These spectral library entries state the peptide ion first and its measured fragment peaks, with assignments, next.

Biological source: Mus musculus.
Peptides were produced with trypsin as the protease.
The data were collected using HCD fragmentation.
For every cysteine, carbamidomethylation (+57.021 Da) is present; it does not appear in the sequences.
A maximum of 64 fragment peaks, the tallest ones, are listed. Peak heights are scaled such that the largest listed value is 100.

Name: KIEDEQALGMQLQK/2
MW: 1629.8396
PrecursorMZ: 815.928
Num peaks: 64
101.07 12 imm Q
101.11 5 a1
104.05 7 imm M
110.07 4
129.10 100 y1-H2O
130.09 11 y1-NH3
135.12 4
136.08 4
147.11 19 y1
189.07 5 int(GM)
195.09 5
195.11 4
197.16 15
213.12 8
214.19 4 a2
215.14 3
224.18 5 b2-H2O
225.12 3
239.15 6
240.13 8
242.15 11 int(QL)
242.19 11 b2
245.08 4 int(ED)
257.16 17 y2-H2O
258.14 26 y2-NH3
260.11 4 int(MQ)
275.17 18 y2
317.13 10 int(GMQ)
325.22 4
353.22 9 b3-H2O
371.23 10 b3
373.13 4 int(DEQ)
388.26 21 y3
430.21 8 int(LGMQ)
440.25 5
444.17 3 int(DEQA)
486.26 14 b4
499.29 7 y4-NH3
501.25 4 int(MQLQ)
516.31 13 y4
555.20 3
558.27 3 b10 2+
573.22 5
615.30 4 b5
647.35 8 y5
686.30 5
704.38 36 y6
743.36 5 b6
786.40 3
807.41 9 prec-NH3 2+
888.50 19 y8
899.48 3 a8
927.48 15 b8
984.50 11 b9
999.53 7 y9-NH3
1016.56 6 y9
1115.54 11 b10
1145.60 9 y10
1243.60 12 b11
1260.62 10 y11
1356.68 7 b12
1372.65 4 y12-NH3
1389.67 18 y12
1502.75 7 y13
Probability correct: 99%

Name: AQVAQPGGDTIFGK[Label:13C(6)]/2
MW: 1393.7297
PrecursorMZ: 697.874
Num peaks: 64
101.07 12 imm Q
104.05 10
110.07 5
120.08 8 imm F
128.11 5
129.07 4
129.10 17
135.12 8 y1-H2O
136.08 13
143.12 5 int(VA-CO)
155.08 4 int(PG)
158.09 5
166.05 5
167.08 4
171.11 9 int(VA)
172.11 4 a2
173.13 15
175.12 9
182.08 6
183.08 23 b2-NH3
186.09 9
200.10 100 b2
201.12 11
210.15 9 y2
216.10 6
217.08 4 int(DT)
254.15 4
282.15 5 b3-NH3
288.14 3
295.17 4
298.14 4
299.17 45 b3
305.58 4
327.13 13 int(PGGD)
327.17 4
353.18 5 b4-NH3
357.22 14 y3
369.20 7
370.21 15 b4
383.17 4
387.23 4
401.18 4
410.17 7
423.26 3
449.24 3 y9 2+
470.31 4 y4
504.27 3 y10-H2O 2+
513.27 4 y10 2+
523.25 5
539.21 4
541.26 7 int(PGGDTI)
557.29 4
571.36 9 y5
614.31 10
688.33 5
800.43 5 y8
851.42 6
879.47 4 y9-H2O
897.48 71 y9
915.41 5
1008.51 9 y10-NH3
1078.46 4
1096.58 10 y11
1195.64 4 y12
Probability correct: 99%

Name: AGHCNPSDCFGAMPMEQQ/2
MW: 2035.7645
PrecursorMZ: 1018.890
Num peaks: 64
101.07 4 a2
110.07 6 imm H
120.08 7 imm F
126.06 6
129.07 6 b2
130.05 12 y1-NH3
138.06 24
145.10 5
147.08 41 y1
153.10 9
155.08 4
168.07 9
171.08 11
175.12 5
177.10 6
178.05 5
186.08 5
201.11 21 int(MP-CO)
204.09 13
223.07 5
229.10 34 int(MP)
240.10 16
241.08 10
257.12 40 y2-H2O
258.11 55 y2-NH3
261.09 6 int(ME)
266.13 6 b3
274.09 6
275.13 22 y2
300.12 4 int(PSD)
305.57 10
315.01 4
352.11 5
358.14 34 int(PME)
360.14 4 int(MPM)
366.14 4
369.14 17
375.17 12
386.17 11 y3-H2O
387.15 6 y3-NH3
389.15 6 int(MEQ)
404.18 8 y3
426.15 8 b4
449.19 6
468.19 6
486.20 39 int(PMEQ)
489.18 5 int(MPME)
540.20 23 b5
602.22 5 b11 2+
614.26 9 y5-H2O
615.24 15 y5-NH3
617.24 7
632.27 100 y5
637.74 6 b12 2+
751.34 8
763.31 12 y6
839.31 15 b8
999.34 5 b9
1146.41 9 b10
1203.43 8 b11
1246.47 7 a12
1274.47 26 b12
1377.51 5 a13
1405.51 29 b13
Probability correct: 99%